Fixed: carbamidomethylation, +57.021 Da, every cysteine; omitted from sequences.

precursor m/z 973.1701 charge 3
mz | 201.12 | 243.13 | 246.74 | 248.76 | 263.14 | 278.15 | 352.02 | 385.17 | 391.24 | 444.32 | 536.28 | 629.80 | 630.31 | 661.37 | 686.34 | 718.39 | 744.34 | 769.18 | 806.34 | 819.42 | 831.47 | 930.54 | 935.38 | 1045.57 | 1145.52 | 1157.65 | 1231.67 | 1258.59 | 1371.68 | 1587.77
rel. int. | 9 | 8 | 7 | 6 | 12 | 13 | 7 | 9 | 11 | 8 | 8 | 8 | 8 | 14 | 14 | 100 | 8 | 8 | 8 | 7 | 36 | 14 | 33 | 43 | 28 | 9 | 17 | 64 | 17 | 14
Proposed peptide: YPWTEEEPLLLTDVSVDVLGGNVLMK
Chance of being right: 98%
Alternatives: -
Modified residues: none
Matched intensity: 75%
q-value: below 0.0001
Protein match: Probable phospholipid transport protein YdbH (ydbH, P52645)
Location: 678-703
Taxon: Escherichia coli
Stretches of unproven order: Y1-E6, P8-L9, T12-D13, S15-V16, G21-V23, M25-K26
Explained peaks:
m/z 278.15: y2 +MK
m/z 391.24: y3 +L
m/z 661.37: y6 +GNV
m/z 718.39: y7 +G
m/z 831.47: y8 +L
m/z 930.54: y9 +V
m/z 1045.57: y10 +D
m/z 1231.67: y12 +SV
m/z 806.34: b6
m/z 935.38: b7 +E
m/z 1145.52: b9 +PL
m/z 1258.59: b10 +L
m/z 1371.68: b11 +L
m/z 1587.77: b13 +TD

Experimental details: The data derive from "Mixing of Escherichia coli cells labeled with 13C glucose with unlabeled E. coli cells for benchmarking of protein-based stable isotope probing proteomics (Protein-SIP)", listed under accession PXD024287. The biological source of the sample is Escherichia coli. The sample: strain: K-12; material: cell pellet; medium: M9 minimal medium with glucose. Protease: trypsin. Note that the data were acquired on Q Exactive Plus with HCD fragmentation.